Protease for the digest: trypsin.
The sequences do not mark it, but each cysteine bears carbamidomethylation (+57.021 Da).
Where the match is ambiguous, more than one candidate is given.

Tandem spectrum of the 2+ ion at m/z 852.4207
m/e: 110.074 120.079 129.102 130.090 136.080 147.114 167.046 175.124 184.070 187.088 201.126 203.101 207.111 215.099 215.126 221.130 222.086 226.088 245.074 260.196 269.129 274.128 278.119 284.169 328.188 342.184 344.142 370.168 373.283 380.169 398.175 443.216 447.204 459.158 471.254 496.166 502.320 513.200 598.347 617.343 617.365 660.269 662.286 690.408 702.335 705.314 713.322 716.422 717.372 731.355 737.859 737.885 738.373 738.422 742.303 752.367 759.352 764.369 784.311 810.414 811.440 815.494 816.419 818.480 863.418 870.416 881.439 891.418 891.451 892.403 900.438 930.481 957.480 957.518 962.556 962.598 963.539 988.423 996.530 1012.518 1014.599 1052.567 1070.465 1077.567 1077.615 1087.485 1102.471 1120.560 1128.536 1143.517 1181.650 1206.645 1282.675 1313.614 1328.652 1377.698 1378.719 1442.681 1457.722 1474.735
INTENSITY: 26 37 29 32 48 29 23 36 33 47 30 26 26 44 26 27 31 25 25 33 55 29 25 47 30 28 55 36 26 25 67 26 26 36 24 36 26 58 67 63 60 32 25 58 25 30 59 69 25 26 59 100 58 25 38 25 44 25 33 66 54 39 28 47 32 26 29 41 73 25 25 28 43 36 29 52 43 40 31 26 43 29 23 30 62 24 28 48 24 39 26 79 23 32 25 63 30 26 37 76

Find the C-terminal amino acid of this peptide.
Lysine (K)

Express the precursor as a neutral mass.
Applying (m/z − 1.00728) × 2 yields 1702.827 Da.

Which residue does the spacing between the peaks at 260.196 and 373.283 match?
The spacing of 113.087 matches leucine or isoleucine (L/I), whose residue mass is 113.084.

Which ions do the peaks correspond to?
* 120.079 = imm F
* 129.102 = y1-H2O
* 147.114 = y1
* 260.196 = y2
* 373.283 = y3
* 502.320 = y4
* 617.343 = y5
* 716.422 = y6
* 737.885 = y13++
* 815.494 = y7
* 962.556 = y8
* 1077.567 = y9
* 1087.485 = b10
* 1206.645 = y10
* 1377.698 = y12
* 1457.722 = y13-NH3
* 1474.735 = y13

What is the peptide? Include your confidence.
NDPGNEDFVVDEILK
Conf.: very high, 99%
Runners-up: -

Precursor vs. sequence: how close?
The computed m/z is 852.4098; the error is therefore +12.8 ppm.

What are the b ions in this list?
b10.

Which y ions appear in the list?
y1, y2, y3, y4, y5, y6, y7, y8, y9, y10, y12 and y13.

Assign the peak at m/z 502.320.
The peak at m/z 502.320 is assigned to y4, which represents the last 4 residues (EILK), charge 1+.